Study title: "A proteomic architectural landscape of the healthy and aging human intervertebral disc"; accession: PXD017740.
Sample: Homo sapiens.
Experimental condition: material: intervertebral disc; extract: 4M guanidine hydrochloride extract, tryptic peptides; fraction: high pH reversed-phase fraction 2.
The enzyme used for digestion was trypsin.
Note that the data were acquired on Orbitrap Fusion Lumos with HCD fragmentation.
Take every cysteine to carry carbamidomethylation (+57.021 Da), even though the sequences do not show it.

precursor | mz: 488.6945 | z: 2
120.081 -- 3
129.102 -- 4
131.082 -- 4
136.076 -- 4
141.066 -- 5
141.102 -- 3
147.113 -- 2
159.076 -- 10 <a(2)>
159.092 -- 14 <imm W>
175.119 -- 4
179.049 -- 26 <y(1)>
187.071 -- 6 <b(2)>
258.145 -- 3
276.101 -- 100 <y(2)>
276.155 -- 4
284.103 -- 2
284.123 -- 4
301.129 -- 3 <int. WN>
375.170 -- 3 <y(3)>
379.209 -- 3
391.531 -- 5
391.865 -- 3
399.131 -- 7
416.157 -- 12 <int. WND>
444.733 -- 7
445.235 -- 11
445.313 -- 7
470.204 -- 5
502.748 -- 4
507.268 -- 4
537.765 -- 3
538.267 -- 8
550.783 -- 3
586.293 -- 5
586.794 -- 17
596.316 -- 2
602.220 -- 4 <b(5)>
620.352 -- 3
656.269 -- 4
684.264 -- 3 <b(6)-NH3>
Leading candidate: GEWNDVPC (95%)
Formula: C41H57N11O15S
Explained intensity: 56%
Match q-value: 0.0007
Protein match: Aggrecan core protein (ACAN, P16112)
Location: 2425-2432
Neutral mass: 975.374 Da